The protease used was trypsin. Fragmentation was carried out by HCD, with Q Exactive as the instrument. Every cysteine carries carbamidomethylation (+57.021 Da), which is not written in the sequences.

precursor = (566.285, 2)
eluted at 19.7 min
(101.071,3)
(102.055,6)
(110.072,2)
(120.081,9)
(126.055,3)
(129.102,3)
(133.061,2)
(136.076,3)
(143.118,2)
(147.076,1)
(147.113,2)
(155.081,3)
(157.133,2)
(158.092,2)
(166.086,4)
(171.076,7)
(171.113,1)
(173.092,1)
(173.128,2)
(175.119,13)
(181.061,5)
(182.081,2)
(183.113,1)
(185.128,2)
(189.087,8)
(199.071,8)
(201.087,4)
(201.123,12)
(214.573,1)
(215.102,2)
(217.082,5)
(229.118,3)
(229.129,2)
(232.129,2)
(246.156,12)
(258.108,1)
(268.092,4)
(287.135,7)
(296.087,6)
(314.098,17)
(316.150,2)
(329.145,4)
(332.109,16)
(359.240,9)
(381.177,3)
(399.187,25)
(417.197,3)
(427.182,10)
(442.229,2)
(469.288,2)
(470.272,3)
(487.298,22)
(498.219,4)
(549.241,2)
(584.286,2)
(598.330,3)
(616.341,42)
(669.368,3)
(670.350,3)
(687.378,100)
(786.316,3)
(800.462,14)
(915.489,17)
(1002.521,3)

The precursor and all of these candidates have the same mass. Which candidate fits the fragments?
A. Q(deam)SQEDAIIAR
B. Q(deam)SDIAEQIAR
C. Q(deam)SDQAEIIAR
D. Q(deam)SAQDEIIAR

Pick B, Q(deam)SDIAEQIAR. Match counts for b and y ions: 6 for A, 11 for B, 8 for C and 6 for D.

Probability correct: 0.99
What each peak is: 687.378: y6 | 616.341: y5 | 487.298: y4 | 915.489: y8 | 314.098: b3-H2O | 332.109: b3 | 800.462: y7 | 175.119: y1 | 246.156: y2 | 201.123: int(DI-CO) | 427.182: b4-H2O | 359.240: y3 | 189.087: a2 | 199.071: b2-H2O | 102.055: a1 | 217.082: b2 | 498.219: b5-H2O | 329.145: int(AEQ) | 201.087: int(AE) | 598.330: y5-H2O | 1002.521: y9 | 669.368: y6-H2O | 229.118: int(DI) | 670.350: y6-NH3 | 101.071: immonium Q | 470.272: y4-NH3 | 185.128: int(IA) | 158.092: y1-NH3 | 229.129: y2-NH3 | 157.133: int(IA-CO) | 469.288: y4-H2O | 442.229: int(IAEQ) | 316.150: int(SDI) | 173.092: int(AE-CO) | 258.108: int(EQ)